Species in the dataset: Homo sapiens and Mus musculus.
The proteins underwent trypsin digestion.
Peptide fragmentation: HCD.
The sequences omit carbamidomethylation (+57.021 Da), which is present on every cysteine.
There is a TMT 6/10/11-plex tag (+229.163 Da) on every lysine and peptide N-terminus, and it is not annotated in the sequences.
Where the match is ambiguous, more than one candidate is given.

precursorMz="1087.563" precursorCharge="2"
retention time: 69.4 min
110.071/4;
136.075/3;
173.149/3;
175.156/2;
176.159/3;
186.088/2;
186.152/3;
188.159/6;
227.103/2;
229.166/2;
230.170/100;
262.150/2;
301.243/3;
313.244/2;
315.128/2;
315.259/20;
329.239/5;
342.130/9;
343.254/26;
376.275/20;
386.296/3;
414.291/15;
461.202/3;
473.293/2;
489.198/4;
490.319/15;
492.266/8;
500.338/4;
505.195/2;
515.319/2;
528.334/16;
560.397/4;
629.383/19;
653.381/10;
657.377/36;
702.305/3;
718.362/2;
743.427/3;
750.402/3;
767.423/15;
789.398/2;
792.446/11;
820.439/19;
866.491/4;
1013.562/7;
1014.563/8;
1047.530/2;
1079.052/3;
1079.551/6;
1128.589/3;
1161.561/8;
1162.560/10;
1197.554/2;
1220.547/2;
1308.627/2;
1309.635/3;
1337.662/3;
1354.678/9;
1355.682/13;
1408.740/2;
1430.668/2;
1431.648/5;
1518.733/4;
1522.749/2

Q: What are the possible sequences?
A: IANEYPEDFVNYNK
Conf.: 99%

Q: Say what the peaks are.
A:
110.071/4 ?;
136.075/3 imm Y;
173.149/3 ?;
175.156/2 ?;
176.159/3 ?;
186.088/2 internal AN;
186.152/3 ?;
188.159/6 ?;
227.103/2 internal PE;
229.166/2 ?;
230.170/100 whole tag;
262.150/2 ?;
301.243/3 ?;
313.244/2 ?;
315.128/2 internal ANE;
315.259/20 a1;
329.239/5 ?;
342.130/9 internal PED;
343.254/26 b1;
376.275/20 y1;
386.296/3 a2;
414.291/15 b2;
461.202/3 ?;
473.293/2 y2-NH3;
489.198/4 internal PEDF;
490.319/15 y2;
492.266/8 ?;
500.338/4 a3;
505.195/2 internal YPED;
515.319/2 ?;
528.334/16 b3;
560.397/4 ?;
629.383/19 a4;
653.381/10 y3;
657.377/36 b4;
702.305/3 internal PEDFVN;
718.362/2 ?;
743.427/3 ?;
750.402/3 y4-NH3;
767.423/15 y4;
789.398/2 ?;
792.446/11 a5;
820.439/19 b5;
866.491/4 y5;
1013.562/7 y6;
1014.563/8 y6 isotope;
1047.530/2 ?;
1079.052/3 precursor-NH3^2+;
1079.551/6 precursor-NH3^2+ isotope;
1128.589/3 y7;
1161.561/8 b8;
1162.560/10 b8 isotope;
1197.554/2 ?;
1220.547/2 ?;
1308.627/2 b9;
1309.635/3 b9 isotope;
1337.662/3 y9-NH3;
1354.678/9 y9;
1355.682/13 y9 isotope;
1408.740/2 ?;
1430.668/2 ?;
1431.648/5 ?;
1518.733/4 ?;
1522.749/2 ?